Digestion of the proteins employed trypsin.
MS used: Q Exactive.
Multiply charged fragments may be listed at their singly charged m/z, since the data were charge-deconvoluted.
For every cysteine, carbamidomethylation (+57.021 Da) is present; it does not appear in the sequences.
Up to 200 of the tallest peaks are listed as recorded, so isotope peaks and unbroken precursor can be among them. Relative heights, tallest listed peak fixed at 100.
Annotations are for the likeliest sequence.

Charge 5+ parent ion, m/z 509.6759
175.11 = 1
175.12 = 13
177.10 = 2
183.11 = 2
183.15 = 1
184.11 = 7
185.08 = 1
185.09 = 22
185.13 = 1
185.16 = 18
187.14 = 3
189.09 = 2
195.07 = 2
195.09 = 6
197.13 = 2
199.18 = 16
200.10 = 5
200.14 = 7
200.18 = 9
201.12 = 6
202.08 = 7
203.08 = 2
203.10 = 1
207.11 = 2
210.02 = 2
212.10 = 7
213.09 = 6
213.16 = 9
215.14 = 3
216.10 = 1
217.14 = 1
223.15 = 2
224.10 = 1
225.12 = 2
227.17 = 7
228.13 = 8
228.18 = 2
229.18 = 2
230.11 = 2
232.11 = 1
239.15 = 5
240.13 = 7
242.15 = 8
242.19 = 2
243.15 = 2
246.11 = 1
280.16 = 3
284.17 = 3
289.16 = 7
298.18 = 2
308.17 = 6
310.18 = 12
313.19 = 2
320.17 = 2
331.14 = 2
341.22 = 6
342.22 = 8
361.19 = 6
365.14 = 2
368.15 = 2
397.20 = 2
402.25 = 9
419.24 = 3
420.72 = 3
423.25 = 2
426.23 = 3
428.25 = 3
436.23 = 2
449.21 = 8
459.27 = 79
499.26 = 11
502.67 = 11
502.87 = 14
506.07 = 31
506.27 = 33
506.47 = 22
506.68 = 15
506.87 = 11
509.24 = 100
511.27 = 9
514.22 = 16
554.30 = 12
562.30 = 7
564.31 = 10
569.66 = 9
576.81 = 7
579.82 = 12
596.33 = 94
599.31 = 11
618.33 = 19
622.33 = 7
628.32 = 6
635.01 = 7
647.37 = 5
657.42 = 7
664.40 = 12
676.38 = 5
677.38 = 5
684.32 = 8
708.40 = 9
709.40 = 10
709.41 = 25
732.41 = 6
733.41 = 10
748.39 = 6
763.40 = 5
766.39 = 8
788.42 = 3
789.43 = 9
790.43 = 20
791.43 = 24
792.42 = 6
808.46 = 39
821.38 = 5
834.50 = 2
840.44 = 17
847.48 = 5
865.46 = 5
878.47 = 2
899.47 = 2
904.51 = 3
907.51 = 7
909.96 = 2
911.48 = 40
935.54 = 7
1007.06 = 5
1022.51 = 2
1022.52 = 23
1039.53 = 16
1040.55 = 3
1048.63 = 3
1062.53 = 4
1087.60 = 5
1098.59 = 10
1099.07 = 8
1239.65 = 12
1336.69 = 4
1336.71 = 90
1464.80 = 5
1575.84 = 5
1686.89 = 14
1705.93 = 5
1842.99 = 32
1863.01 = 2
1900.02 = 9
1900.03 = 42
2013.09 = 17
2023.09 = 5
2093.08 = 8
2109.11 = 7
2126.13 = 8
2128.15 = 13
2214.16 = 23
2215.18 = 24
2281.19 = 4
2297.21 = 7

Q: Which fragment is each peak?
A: 175.12 y1, 289.16 y2, 402.25 y3, 459.27 y4, 596.33 y5, 709.41 y6, 840.44 y7, 420.72 y7^2+, 911.48 y8, 1039.53 y9, 576.81 y10^2+, 1239.65 y11, 1336.71 y12, 1464.80 y13, 1705.93 y15, 1842.99 y16, 1900.03 y17, 2013.09 y18, 1007.06 y18^2+, 2214.16 y20, 230.11 b2, 1022.52 y9-NH3, 1575.84 y14-NH3, 788.42 y14-NH3^2+, 2109.11 y19-H2O, 1098.59 y20-H2O^2+, 1099.07 y20-NH3^2+, 2297.21 y21-H2O, 212.10 b2-H2O, 213.09 b2-NH3, 514.22 b5-H2O, 684.32 b7-H2O, 821.38 b8-H2O, 1062.53 b10-H2O, 1686.89 b16-H2O, 909.96 b17-NH3^2+, 506.07 parent-H2O^5+, 506.27 parent-NH3^5+, 175.11 int(TT-CO), 183.11 int(SI-H2O), 185.09 int(PS), 189.09 int(TS), 195.09 int(GH), 200.10 int(QA), 200.14 int(NL-CO), 201.12 int(SI), 202.08 int(SN), 203.08 int(AM), 203.10 int(TT), 228.13 int(NL), 242.15 int(LQ), 280.16 int(PSI-H2O), 298.18 int(PSI), 308.17 int(LGH), 313.19 int(KPS), 331.14 int(QAM), 436.23 int(GHLQ), 243.15 int(LQ) iso1, 506.47 parent-NH3^5+ iso1, 506.68 parent-NH3^5+ iso2, 506.87 parent-NH3^5+ iso3, 1040.55 y9 iso1, 2215.18 y20 iso1

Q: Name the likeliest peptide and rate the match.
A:
1. QTTSNLGHLQKPSIQAMIHGLNR	near certain, 99%

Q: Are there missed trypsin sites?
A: No, none.